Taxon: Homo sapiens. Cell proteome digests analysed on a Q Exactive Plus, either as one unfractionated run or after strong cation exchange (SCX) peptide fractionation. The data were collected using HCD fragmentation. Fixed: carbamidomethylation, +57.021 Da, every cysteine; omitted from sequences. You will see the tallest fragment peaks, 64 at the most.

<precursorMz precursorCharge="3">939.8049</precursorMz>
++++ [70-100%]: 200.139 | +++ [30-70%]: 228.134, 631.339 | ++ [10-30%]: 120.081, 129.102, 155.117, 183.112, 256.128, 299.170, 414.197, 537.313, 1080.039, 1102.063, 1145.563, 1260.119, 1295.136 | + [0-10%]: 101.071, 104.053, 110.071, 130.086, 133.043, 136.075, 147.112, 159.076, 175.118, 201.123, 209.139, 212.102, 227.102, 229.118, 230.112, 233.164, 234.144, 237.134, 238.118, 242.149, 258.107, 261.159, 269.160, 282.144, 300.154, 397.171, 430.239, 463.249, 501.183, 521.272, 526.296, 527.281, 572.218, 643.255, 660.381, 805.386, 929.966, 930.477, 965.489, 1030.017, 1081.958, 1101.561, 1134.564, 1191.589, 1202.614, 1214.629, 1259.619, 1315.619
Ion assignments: y2 (234.144) | y4 (463.249) | y6 (631.339) | y17^2 (929.966) | y18^2 (965.489) | y20^2 (1080.039) | y21^2 (1145.563) | y23^2 (1259.619) | y24^2 (1295.136) | b2 (228.134) | b3 (299.170) | b4 (414.197) | b5 (527.281) | b3-NH3 (282.144) | b4-NH3 (397.171) | a2 (200.139) | internal DL-CO (201.123) | internal TQ-H2O (212.102) | internal DL (229.118) | internal TQ (230.112) | internal IAD (300.154) | internal PATQK (526.296) | immonium Q (101.071) | immonium M (104.053) | y23^2 iso1 (1260.119)
Candidate sequences:
1. NIADLMTQAGVEELESENKIPATQKS selected as M+1: 0.90
Monoisotopic mass: 2815.3910 Da | Explained intensity: 57% | Bonds covered: 10 of 25 | Species: Homo sapiens | Stretches of unproven order: N1-I2, T7-Q8, G10-I20, P21-A22, T23-Q24, K25-S26